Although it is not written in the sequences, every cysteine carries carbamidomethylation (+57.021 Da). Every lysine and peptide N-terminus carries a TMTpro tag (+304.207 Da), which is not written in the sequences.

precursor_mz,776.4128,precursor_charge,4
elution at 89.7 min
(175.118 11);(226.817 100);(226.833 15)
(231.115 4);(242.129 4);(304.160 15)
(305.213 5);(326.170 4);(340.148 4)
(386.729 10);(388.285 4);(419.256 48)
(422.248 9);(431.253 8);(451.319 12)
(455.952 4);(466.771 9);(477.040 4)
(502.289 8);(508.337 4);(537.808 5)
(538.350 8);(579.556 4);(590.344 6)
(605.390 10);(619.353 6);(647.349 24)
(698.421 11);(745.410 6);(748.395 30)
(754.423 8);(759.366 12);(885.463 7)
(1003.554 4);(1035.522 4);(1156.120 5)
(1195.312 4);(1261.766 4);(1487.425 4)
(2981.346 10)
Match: DGIVTAAAASGIVDGAACSLLMSESK
How sure: 60%
Close rivals: nothing close
Assignments:
| m/z | ion |
|---|---|
| 451.319 | y1 |
| 538.350 | y2 |
| 754.423 | y4 |
| 885.463 | y5 |
| 590.344 | b3 |
| 305.213 | intact tag |

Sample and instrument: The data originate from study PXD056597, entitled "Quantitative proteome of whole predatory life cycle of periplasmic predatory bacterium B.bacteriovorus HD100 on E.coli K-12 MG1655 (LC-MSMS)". This sample is of Bdellovibrio bacteriovorus HD100 origin. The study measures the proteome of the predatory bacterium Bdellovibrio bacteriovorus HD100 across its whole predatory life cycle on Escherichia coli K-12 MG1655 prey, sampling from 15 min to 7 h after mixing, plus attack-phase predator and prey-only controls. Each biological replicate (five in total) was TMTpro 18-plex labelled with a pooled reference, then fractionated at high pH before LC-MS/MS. The sample: strain: HD100 and K-12 MG1655; material: cell pellet; genotype: wild type; medium: Ca/HEPES buffer. The digestion used trypsin. Spectra from Orbitrap Fusion Lumos.